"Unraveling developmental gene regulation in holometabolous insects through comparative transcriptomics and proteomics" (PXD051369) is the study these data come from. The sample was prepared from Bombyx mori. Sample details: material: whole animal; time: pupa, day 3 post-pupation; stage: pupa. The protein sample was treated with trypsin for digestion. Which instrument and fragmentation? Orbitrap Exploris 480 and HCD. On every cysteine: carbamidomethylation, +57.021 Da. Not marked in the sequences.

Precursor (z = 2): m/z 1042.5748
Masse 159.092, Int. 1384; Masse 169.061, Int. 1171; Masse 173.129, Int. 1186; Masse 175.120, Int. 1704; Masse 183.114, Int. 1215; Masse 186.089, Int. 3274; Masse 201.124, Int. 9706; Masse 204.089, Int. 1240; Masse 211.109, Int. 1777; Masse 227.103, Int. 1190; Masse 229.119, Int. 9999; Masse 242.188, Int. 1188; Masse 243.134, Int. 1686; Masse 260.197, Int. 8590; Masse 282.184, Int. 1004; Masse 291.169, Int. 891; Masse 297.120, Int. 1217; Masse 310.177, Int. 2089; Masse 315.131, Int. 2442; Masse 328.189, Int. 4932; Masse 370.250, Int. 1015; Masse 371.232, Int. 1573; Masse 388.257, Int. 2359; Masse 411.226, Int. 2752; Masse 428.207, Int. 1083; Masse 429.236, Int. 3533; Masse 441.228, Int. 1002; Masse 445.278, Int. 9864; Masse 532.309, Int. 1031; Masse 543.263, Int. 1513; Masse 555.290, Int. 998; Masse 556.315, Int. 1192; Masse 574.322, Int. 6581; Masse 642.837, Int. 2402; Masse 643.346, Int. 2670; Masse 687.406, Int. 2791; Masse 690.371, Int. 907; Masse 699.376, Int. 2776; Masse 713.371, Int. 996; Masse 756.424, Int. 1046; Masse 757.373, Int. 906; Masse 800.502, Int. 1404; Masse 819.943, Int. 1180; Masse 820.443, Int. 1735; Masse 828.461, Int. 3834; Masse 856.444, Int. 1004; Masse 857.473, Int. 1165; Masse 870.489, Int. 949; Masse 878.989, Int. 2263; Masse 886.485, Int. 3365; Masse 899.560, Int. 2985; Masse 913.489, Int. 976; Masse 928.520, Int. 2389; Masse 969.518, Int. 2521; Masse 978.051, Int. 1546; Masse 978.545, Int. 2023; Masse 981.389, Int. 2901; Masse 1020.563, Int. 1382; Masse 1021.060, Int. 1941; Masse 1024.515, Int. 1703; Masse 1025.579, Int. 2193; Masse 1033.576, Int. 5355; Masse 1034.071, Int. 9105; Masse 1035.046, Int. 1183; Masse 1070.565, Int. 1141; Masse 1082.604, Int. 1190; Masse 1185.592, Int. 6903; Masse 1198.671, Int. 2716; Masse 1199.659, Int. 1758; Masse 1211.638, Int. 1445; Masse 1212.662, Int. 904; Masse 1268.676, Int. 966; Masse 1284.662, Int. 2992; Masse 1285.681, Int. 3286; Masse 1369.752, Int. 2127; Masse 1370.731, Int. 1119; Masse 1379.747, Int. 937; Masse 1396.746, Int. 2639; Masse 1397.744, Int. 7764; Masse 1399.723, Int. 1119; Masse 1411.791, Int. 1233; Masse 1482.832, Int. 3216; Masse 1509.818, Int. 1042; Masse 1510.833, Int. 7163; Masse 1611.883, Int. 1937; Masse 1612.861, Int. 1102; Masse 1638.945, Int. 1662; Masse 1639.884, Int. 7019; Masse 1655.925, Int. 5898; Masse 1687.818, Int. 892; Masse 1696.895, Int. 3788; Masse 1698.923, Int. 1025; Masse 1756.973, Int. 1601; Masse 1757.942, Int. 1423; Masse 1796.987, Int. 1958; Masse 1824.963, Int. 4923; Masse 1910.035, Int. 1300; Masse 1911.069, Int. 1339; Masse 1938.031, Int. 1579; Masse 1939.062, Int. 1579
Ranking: {"EVVTPFGRPSDVLIEGQIK": "99%"}
Mods: none
Molecular formula: C94H154N24O29
Theoretical neutral mass: 2083.1314 Da
Matched intensity: 74%
Bonds covered: 15 of 18
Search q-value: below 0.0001
Source protein: S-methyl-5'-thioadenosine phosphorylase (733102, Q1HQ82)
Organism: Bombyx mori
Neutral mass: 2083.135 Da
Residues the ladder does not order: P5-F6, G7-R8, P9-S10
Labelled peaks: 260.20 is y2, 388.26 is y3, 445.28 is y4, 574.32 is y5, 687.41 is y6, 899.56 is y8, 1198.67 is y11, 1411.79 is y13, 1655.93 is y15, 828.46 is y15++, 1756.97 is y16, 878.99 is y16++, 928.52 is y17++, 978.05 is y18++, 229.12 is b2, 328.19 is b3, 429.24 is b4, 886.49 is b8, 1070.57 is b10, 1185.59 is b11, 1284.66 is b12, 642.84 is b12++, 1397.74 is b13, 699.38 is b13++, 1510.83 is b14, 1639.88 is b15, 820.44 is b15++, 1696.90 is b16, 1824.96 is b17, 1938.03 is b18, 969.52 is b18++, 242.19 is y2-H2O, 371.23 is y3-NH3, 556.32 is y5-H2O, 819.94 is y15-NH3++, 211.11 is b2-H2O, 310.18 is b3-H2O, 411.23 is b4-H2O, 1379.75 is b13-H2O, 690.37 is b13-H2O++, 201.12 is a2, 1369.75 is a13, 1482.83 is a14, 1611.88 is a15, 1910.04 is a18, 1033.58 is parent-H2O++, 1034.07 is parent-NH3++, 186.09 is internal-GQ, 243.13 is internal-IE, 297.12 is internal-EGQ-H2O, 315.13 is internal-EGQ, 978.55 is y18++ isotope